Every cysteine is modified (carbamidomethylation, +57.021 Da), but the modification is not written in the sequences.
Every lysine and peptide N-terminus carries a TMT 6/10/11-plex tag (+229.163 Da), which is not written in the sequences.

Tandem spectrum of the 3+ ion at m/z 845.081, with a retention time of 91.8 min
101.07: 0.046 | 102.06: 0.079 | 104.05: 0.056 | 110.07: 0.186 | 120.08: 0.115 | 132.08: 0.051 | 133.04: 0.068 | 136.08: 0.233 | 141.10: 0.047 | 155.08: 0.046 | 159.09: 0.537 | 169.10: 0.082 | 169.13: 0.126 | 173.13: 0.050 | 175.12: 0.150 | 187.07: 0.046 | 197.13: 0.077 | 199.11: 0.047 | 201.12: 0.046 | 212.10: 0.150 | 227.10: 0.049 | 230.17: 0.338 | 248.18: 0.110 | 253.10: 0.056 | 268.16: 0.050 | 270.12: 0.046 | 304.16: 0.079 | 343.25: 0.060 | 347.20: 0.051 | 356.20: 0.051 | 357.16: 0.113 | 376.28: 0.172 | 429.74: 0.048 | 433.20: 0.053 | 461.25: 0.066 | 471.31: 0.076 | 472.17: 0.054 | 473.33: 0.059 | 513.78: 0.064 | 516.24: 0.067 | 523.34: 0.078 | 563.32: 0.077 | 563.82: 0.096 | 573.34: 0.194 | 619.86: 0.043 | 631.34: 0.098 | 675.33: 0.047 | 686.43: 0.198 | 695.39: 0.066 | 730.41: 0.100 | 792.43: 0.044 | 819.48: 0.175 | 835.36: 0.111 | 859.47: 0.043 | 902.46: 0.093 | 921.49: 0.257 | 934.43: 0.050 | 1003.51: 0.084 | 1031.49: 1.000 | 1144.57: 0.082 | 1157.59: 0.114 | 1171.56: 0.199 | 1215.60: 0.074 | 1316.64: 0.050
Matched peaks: 175.12 = y1 | 304.16 = y2 | 433.20 = y3 | 675.33 = y5 | 835.36 = y6 | 934.43 = y7 | 516.24 = y8++ | 1144.57 = y9 | 1215.60 = y10 | 1316.64 = y11 | 343.25 = b1 | 471.31 = b2 | 631.34 = b3 | 730.41 = b4 | 902.46 = b6 | 1031.49 = b7 | 1003.51 = a7 | 357.16 = internal-PVC | 101.07 = Q immonium | 102.06 = E immonium | 133.04 = C(cam) immonium | 159.09 = W immonium | 230.17 = intact tag
Possible identities:
1) IQCVDGEWTALPVCIEEER [confident, 99%]
Formula: C106[13C]4H174N27[15N]O36S2; Monoisotopic mass: 2532.2192 Da; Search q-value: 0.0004; From protein: Complement factor H (CFH, Q28085); Location: 670-688; Species: Bos taurus; Precursor neutral mass: 2532.221 Da; Residues whose order the peaks leave open: D5-G6, I15-E16

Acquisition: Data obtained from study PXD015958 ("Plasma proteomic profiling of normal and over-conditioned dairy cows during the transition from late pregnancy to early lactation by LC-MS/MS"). The biological source of the sample is Bos taurus. Sample conditions: strain: Holstein; material: blood plasma. Enzyme used for proteolysis: trypsin. For these measurements the instrument was Q Exactive Plus.